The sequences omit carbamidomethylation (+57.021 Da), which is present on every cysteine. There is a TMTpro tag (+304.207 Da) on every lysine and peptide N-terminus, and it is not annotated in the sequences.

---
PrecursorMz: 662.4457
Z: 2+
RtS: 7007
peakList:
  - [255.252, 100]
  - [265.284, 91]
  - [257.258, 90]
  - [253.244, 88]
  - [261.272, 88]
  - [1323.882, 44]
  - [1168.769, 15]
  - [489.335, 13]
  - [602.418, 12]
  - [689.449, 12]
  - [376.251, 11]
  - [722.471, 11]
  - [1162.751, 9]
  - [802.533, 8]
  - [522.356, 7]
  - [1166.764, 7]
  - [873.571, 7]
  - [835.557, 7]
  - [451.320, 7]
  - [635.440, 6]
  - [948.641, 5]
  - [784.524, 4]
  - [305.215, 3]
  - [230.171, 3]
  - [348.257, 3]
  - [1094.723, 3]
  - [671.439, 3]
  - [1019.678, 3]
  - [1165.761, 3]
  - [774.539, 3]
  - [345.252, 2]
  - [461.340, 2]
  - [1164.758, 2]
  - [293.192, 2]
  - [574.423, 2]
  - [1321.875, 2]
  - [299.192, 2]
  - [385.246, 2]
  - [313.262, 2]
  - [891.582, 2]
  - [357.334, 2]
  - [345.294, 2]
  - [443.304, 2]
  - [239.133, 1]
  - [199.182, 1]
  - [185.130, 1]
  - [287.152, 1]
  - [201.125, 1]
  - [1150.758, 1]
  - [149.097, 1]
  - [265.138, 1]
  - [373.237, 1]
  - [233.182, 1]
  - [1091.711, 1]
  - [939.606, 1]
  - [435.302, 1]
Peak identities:
451.320  y(1)
522.356  y(2)
635.440  y(3)
722.471  y(4)
835.557  y(5)
948.641  y(6)
376.251  b(1)
489.335  b(2)
602.418  b(3)
689.449  b(4)
802.533  b(5)
873.571  b(6)
671.439  b(4)-H2O
784.524  b(5)-H2O
348.257  a(1)
461.340  a(2)
574.423  a(3)
774.539  a(5)
1323.882  p
305.215  intact tag
Candidate: ALLSLAK 0.99
Mods: only the fixed ones; Elemental formula: C49[13C]14H112N10[15N]4O15; Precursor error: -1.1 ppm; Intensity explained: 24%; Cleavages seen: 6 of 6; Precursor neutral mass: 1322.877 Da

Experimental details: The specimen is from Cricetulus griseus. Recorded for this sample: run type: fraction series; strain: CHO-K1 GS; material: cells; extract: tryptic peptides, high pH reversed-phase fraction; fraction: fraction 4. Digestion protease: trypsin. Instrument | timsTOF Pro.